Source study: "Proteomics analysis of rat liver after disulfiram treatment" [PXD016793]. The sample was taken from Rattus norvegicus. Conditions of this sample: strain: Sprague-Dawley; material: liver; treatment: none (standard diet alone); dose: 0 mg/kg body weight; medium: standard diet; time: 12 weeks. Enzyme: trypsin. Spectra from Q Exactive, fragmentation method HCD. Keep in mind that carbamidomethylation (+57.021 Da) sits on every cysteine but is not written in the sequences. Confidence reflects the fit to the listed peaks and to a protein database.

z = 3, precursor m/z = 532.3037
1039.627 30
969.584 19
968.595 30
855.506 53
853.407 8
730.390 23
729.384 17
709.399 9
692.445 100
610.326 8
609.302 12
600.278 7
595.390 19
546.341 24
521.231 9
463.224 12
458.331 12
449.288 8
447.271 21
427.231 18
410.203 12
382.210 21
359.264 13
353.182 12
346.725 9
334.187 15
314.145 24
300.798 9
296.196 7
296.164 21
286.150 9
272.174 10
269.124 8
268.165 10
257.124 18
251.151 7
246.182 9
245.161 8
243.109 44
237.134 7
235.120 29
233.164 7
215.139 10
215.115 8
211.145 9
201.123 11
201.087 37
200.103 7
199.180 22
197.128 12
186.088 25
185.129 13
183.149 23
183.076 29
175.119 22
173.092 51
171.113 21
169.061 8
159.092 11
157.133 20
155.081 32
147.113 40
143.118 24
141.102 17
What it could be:
#1 EALGGQALYPHVLVK	99%
Molecular formula: C74H119N19O20
Theoretical neutral mass: 1593.8879 Da
Mass error: +0.9 ppm
Bonds covered: 10 of 14
Protein: Heterogeneous nuclear ribonucleoprotein U-like 1 (Hnrnpul1, D4A962)
Taxon: Rattus norvegicus
Order not shown by the fragments: E1-A2, L3-Q6
Peak assignments: 692.445 -> y(6) | 855.506 -> y(7) | 173.092 -> a(2) | 243.109 -> int(GGQ) | 147.113 -> y(1) | 201.087 -> b(2) | 968.595 -> y(8) | 1039.627 -> y(9) | 183.076 -> b(2)-H2O | 235.120 -> int(PH) | 186.088 -> int(GQ) | 546.341 -> int(PHVLV) | 143.118 -> int(LG-CO) | 314.145 -> int(GGQA) | 171.113 -> int(LG) | 447.271 -> int(PHVL) | 157.133 -> int(AL-CO) | 595.390 -> y(5) | 257.124 -> int(GQA) | 334.187 -> int(PHV) | 359.264 -> y(3) | 185.129 -> int(AL) | 353.182 -> b(4)-H2O | 458.331 -> y(4) | 410.203 -> b(5)-H2O | 609.302 -> b(7)-H2O | 246.182 -> y(2) | 346.725 -> y(6)²⁺ | 449.288 -> int(HVLV) | 200.103 -> int(QA) | 237.134 -> int(HV)